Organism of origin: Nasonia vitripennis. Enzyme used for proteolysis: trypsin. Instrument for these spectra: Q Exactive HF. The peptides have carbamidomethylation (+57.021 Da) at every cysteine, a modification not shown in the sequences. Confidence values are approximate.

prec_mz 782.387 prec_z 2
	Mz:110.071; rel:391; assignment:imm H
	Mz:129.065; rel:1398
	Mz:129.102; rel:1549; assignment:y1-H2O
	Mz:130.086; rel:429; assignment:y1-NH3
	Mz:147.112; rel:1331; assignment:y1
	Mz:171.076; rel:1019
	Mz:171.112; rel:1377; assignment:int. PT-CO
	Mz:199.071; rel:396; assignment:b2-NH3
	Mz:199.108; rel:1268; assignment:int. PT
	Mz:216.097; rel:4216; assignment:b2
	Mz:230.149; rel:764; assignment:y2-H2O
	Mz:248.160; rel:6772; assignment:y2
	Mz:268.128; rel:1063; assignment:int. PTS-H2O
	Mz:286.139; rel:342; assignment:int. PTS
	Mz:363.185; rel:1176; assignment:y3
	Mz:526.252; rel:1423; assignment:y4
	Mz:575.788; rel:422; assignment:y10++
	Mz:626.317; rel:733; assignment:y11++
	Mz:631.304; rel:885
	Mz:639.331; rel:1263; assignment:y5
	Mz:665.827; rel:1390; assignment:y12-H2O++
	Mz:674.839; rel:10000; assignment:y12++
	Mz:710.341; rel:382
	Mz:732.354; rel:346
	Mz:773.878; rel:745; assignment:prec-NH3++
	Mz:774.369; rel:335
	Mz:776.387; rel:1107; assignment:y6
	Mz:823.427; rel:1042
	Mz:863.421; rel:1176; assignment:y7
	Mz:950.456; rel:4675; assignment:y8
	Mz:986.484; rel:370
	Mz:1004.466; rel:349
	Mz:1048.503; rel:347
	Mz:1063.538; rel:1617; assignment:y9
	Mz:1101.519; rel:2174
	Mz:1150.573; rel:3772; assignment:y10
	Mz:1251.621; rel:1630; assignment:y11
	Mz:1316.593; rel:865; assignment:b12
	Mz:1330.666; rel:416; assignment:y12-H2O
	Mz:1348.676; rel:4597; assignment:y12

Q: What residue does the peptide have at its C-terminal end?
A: Lysine [K].

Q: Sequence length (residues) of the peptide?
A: 14 residues.

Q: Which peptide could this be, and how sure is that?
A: TNPTSLSSHLYDTK
Match confidence: 99%